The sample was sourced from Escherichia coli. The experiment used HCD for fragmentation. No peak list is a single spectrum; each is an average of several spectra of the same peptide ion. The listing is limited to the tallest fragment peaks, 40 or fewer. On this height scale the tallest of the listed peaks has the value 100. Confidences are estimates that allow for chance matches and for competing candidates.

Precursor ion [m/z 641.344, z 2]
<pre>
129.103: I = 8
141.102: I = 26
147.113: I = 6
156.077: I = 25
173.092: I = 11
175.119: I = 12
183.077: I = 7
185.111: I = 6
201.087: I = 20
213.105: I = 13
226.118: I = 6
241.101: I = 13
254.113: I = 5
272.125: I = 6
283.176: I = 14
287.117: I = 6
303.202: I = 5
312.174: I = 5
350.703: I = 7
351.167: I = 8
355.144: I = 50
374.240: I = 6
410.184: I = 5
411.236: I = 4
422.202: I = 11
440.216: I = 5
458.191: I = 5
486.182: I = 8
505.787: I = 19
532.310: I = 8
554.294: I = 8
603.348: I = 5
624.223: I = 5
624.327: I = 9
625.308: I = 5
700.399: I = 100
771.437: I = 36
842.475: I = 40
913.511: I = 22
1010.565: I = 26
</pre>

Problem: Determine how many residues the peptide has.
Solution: It contains 15 residues.

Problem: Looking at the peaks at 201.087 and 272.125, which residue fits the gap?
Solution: Between the peaks lies a gap of 71.038, matching alanine (A), for which the residue mass is 71.037.

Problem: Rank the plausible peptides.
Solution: EAAPAAAPASAAGVK
How sure: confident

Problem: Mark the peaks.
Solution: y(8) (700.399), y(10) (842.475), y(9) (771.437), y(12) (1010.565), y(11) (913.511), b(2) (201.087), y(12)^2 (505.787), a(2) (173.092), b(5)-18 (422.202), b(4)-18 (351.167), y(1)-18 (129.103), y(6) (532.310), b(2)-18 (183.077), y(8)^2 (350.703), b(3) (272.125), y(4) (374.240), y(1) (147.113), y(3) (303.202), b(5) (440.216), y(7) (603.348), b(3)-18 (254.113)

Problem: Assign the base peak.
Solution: m/z 700.399 is due to y(8), that is, the last 8 residues (PASAAGVK), charge 1+.

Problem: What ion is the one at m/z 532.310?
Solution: The peak at m/z 532.310 belongs to y(6), i.e. the last 6 residues (SAAGVK), charge 1+.

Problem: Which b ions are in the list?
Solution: b2, b3 and b5.

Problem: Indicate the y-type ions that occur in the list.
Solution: y1, y3, y4, y6, y7, y8, y9, y10, y11 and y12.